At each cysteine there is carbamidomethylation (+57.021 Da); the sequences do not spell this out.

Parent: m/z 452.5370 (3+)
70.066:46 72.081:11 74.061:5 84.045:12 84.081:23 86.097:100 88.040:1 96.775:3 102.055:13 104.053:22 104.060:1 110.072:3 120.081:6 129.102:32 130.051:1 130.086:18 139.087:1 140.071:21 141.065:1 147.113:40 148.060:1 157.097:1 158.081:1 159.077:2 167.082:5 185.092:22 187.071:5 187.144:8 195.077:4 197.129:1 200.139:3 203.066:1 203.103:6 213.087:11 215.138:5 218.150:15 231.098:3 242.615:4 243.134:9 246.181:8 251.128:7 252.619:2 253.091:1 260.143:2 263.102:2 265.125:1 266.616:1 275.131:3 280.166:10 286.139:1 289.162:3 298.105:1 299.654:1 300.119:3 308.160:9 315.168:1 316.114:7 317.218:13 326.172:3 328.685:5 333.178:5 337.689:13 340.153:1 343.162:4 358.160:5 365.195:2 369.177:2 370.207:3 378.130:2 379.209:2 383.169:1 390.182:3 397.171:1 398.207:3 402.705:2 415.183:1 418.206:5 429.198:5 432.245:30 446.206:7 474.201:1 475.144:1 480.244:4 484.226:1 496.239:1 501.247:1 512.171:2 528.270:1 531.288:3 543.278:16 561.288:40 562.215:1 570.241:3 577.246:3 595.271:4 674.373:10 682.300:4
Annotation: 70.066 imm(P); 147.113 y1+; 129.102 y1-H2O+; 84.081 imm(K-NH3); 104.053 imm(M); 130.086 y1-NH3+; 218.150 y2+; 102.055 imm(E); 84.045 imm(E-H2O); 446.206 b4+; 120.081 imm(F); 74.061 y1++; 333.178 y3+; 480.244 y4+; 595.271 y5+; 682.300 y6+; 390.182 y7++; 577.246 b5+; 200.139 y2-H2O+; 300.119 int. PSD; 378.130 int. DFD; 260.143 b2+; 562.215 int. PSDFD; 88.040 imm(D); 315.168 y3-H2O+
Call: MKGEMPSDFDAK
Estimated probability: 99%
Could also be: -
Modifications: none
Monoisotopic mass: 1354.5897 Da
Mass error: -0.4 ppm
Bond coverage: 9 of 11
Measured neutral mass: 1354.589 Da
Further peaks fit a co-eluting peptide: ETLEDAVK (2+), giving 231.098 b2+; 246.181 y2+; 317.218 y3+; 432.245 y4+; 561.288 y5+; 674.373 y6+

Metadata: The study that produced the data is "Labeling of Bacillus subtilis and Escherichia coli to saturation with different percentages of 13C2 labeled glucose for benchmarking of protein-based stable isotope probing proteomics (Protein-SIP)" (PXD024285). The study covers Escherichia coli and Bacillus subtilis subsp. subtilis 6051-HGW. Conditions of this sample: strain: K12; material: cells; medium: M9 minimal medium with glucose; treatment: glucose-2-13C labeling; dose: 0% 13C2 glucose (natural abundance). Digest: trypsin. Fragmentation: HCD; instrument: Q Exactive Plus.